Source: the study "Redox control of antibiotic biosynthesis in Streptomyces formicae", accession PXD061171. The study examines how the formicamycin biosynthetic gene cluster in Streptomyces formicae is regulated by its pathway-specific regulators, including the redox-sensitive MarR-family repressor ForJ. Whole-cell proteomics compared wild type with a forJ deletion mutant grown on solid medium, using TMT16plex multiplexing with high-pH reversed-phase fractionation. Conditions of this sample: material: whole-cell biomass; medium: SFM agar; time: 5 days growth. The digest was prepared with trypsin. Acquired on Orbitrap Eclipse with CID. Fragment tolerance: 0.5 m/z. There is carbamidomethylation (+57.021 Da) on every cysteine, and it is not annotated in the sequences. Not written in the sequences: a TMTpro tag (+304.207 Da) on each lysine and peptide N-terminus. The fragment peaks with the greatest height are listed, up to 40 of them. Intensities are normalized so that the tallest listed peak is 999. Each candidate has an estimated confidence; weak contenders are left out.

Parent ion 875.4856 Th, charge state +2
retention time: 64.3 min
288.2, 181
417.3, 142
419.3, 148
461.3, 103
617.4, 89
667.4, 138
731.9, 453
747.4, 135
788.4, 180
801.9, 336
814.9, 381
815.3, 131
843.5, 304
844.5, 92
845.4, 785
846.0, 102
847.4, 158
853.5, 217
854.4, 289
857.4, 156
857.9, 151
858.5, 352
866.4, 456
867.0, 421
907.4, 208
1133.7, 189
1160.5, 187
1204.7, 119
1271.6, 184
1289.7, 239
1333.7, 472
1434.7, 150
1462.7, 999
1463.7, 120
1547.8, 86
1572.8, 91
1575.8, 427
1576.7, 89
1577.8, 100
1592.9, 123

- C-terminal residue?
  Residue: arginine (R).

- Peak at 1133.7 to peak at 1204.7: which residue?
  Observed 71.0, residue mass 71.0, matched to alanine (A).

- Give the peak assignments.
  288.2 is y2+ +LR, 417.3 is y3+ +E, 617.4 is y5+ +AE, 843.5 is y7+ +LI, 1160.5 is y10+ +TSE, 1289.7 is y11+ +E, 461.3 is b1+ +R, 907.4 is b5+, 1133.7 is b7+ +LI, 1204.7 is b8+ +A, 1333.7 is b9+ +E, 667.4 is b9++, 1462.7 is b10+ +E, 731.9 is b10++, 1575.8 is b11+ +L, 788.4 is b11++, 1271.6 is y11-H2O+, 1434.7 is a10+, 1547.8 is a11+, 866.4 is p-H2O++, 844.5 is y7+ iso1, 1463.7 is b10+ iso1, 1576.7 is b11+ iso1

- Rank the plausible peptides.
  #1 RETSELIAEELR, probability 99%